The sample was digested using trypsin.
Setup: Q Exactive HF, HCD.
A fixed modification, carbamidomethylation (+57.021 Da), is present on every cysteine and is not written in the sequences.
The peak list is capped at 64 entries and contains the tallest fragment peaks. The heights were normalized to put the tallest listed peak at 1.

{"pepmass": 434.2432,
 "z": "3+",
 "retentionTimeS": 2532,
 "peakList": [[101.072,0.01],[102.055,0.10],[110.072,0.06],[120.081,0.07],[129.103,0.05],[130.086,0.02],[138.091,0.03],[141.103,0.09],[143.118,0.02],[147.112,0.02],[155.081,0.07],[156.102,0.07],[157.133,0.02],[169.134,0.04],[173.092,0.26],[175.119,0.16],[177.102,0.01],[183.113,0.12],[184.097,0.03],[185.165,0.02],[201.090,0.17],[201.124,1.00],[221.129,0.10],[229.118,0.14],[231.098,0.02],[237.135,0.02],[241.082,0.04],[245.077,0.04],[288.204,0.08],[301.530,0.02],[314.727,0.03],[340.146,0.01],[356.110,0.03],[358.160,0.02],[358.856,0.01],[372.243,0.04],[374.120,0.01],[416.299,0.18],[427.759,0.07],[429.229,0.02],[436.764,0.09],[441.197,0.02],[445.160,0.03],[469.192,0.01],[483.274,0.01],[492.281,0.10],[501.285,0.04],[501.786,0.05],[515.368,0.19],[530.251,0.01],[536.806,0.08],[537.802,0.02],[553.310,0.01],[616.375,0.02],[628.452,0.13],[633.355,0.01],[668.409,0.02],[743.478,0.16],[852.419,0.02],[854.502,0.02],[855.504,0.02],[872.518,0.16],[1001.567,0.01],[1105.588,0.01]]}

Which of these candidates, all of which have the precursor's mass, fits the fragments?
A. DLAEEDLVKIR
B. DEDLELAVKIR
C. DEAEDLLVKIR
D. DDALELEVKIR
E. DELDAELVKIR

Candidate A: DLAEEDLVKIR.

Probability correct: 99%
Matched peaks:
175.119	y1
288.204	y2
416.299	y3
515.368	y4
628.452	y5
314.727	y5++
743.478	y6
372.243	y6++
872.518	y7
436.764	y7++
1001.567	y8
501.285	y8++
536.806	y9++
229.118	b2
427.759	y7-H2O++
492.281	y8-H2O++
201.124	a2
245.077	internal-ED
356.110	internal-EED-H2O
358.160	internal-EDL
374.120	internal-EED
445.160	internal-AEED
102.055	imm(E)